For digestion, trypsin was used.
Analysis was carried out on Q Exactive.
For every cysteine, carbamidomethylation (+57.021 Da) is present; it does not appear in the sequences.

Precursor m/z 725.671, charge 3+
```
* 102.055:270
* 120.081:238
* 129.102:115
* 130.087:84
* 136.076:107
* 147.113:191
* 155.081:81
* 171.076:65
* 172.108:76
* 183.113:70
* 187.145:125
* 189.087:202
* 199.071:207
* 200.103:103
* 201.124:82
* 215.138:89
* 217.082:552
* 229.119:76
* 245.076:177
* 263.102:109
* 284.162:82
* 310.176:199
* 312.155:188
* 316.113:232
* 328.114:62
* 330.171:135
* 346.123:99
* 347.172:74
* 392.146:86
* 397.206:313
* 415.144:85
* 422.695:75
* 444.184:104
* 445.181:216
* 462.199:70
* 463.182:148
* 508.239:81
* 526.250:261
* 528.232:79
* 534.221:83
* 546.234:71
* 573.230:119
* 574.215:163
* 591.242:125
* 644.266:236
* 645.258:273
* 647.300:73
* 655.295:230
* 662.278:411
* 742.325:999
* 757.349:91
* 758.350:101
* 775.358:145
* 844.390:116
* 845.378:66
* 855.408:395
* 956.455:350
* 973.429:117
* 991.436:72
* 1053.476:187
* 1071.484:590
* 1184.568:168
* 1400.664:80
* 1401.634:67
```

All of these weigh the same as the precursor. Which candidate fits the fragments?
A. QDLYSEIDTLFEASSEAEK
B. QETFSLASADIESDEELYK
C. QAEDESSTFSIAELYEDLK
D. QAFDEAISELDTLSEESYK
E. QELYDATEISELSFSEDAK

QAFDEAISELDTLSEESYK, labeled D.

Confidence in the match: 99%
Peaks accounted for: y6 742.325 | y9 1071.484 | SE internal 217.082 | b6 662.278 | y7 855.408 | y8 956.455 | y3 397.206 | b6-NH3 645.258 | imm E 102.055 | y4 526.250 | imm F 120.081 | b6-H2O 644.266 | DEA internal 316.113 | y5 655.295 | SE-H2O internal 199.071 | SE-CO internal 189.087 | y2 310.176 | y1 147.113 | y9-H2O 1053.476 | DE internal 245.076 | y10 1184.568 | b5-NH3 574.215 | AFDE internal 463.182 | b7 775.358 | b5 591.242 | TL-CO internal 187.145 | b5-H2O 573.230 | b9-H2O 973.429 | b8-H2O 844.390 | y1-H2O 129.102 | FD internal 263.102 | imm Y 136.076 | b4-H2O 444.184 | b2 200.103 | SEE internal 346.123 | b7-H2O 757.349 | TL internal 215.138 | FDE internal 392.146 | y1-NH3 130.087 | IS internal 201.124 | y4-H2O 508.239 | a2 172.108 | LD internal 229.119 | b3 347.172 | b9 991.436 | IS-H2O internal 183.113 | b4 462.199 | SEE-H2O internal 328.114